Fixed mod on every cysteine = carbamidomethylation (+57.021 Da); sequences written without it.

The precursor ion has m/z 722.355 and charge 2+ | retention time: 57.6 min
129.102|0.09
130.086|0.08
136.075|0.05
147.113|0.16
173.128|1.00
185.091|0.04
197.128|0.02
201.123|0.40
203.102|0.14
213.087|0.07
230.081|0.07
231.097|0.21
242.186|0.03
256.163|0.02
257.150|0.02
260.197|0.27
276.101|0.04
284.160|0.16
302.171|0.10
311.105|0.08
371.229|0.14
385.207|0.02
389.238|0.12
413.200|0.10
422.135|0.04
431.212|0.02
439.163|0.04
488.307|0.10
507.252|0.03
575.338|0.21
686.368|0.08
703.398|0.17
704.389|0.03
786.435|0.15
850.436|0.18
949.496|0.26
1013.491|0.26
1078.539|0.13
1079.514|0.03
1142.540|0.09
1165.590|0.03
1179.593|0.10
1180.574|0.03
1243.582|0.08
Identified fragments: 147.11 y1 +K; 260.20 y2 +L; 389.24 y3 +E; 488.31 y4 +V; 575.34 y5 +S; 703.40 y6 +Q; 850.44 y7 +M(+15.99); 1013.49 y8 +Y; 507.25 y8^2+; 1142.54 y9 +E; 1243.58 y10 +T; 201.12 b2 +SL; 302.17 b3 +T; 431.21 b4 +E; 129.10 y1-H2O; 130.09 y1-NH3; 242.19 y2-H2O; 371.23 y3-H2O; 686.37 y6-NH3; 786.44 y7-CH4SO; 949.50 y8-CH4SO; 1078.54 y9-CH4SO; 1179.59 y10-CH4SO; 284.16 b3-H2O; 413.20 b4-H2O; 173.13 a2; 203.10 TE-CO internal; 213.09 TE-H2O internal; 231.10 TE internal; 276.10 M(+15.99)Q internal; 311.11 YM(+15.99) internal; 439.16 YM(+15.99)Q internal; 136.08 imm(Y)
Interpretation: SLTEYM(+15.99)QSVELK
Reliability: confident
Modified residues: oxidation on M6 | Formula: C62H102N14O23S | Theoretical neutral mass: 1442.6963 Da | Share of listed intensity explained: 93% | Bonds covered: 10 of 11 | Protein: Kinesin heavy chain isoform 5A (KIF5A, Q12840) | Position in protein: 642-653 | Organism: Homo sapiens

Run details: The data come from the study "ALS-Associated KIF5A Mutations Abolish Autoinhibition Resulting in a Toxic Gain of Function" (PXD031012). Source organism: Homo sapiens. Experimental condition: strain: SK-N-AS; material: cell lysate; genotype: V5-KIF5A wild type; treatment: anti-V5 immunoprecipitation; time: 24 h after transfection; extract: V5 immunoprecipitate eluate; method: nanoLC C18, positive mode, DDA, Q Exactive. Cleaved with trypsin.